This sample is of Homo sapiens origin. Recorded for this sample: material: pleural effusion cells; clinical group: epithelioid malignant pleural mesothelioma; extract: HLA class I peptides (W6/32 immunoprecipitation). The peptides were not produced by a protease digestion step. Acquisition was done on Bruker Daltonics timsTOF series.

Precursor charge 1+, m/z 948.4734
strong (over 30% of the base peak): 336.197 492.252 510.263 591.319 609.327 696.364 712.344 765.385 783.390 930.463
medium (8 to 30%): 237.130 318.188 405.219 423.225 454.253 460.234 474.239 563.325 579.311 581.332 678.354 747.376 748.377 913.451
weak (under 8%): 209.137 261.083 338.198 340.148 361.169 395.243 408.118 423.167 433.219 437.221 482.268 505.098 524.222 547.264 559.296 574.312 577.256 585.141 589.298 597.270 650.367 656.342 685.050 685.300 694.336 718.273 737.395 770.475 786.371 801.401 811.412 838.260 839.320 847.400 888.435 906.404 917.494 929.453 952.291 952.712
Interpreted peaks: 340.148: y(3)+ +SSF; 712.344: y(7)+; 811.412: y(8)+ +V; 237.130: b(2)+ +HV; 336.197: b(3)+ +V; 423.225: b(4)+ +S; 510.263: b(5)+ +S; 609.327: b(6)+ +V; 696.364: b(7)+ +S; 783.390: b(8)+ +S; 694.336: y(7)-H2O+; 405.219: b(4)-H2O+; 492.252: b(5)-H2O+; 591.319: b(6)-H2O+; 678.354: b(7)-H2O+; 765.385: b(8)-H2O+; 209.137: a(2)+; 482.268: a(5)+; 581.332: a(6)+; 930.463: precursor-H2O+; 361.169: int SSVS
Proposed peptide: HVVSSVSSF (prob. 0.99)
PTMs: none; Intensity explained: 72%; Bond coverage: 8 of 8; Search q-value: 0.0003; Protein: HEAT repeat-containing protein 5A (HEATR5A, Q86XA9); Residues: 823-831; Species: Homo sapiens; Precursor neutral mass: 947.466 Da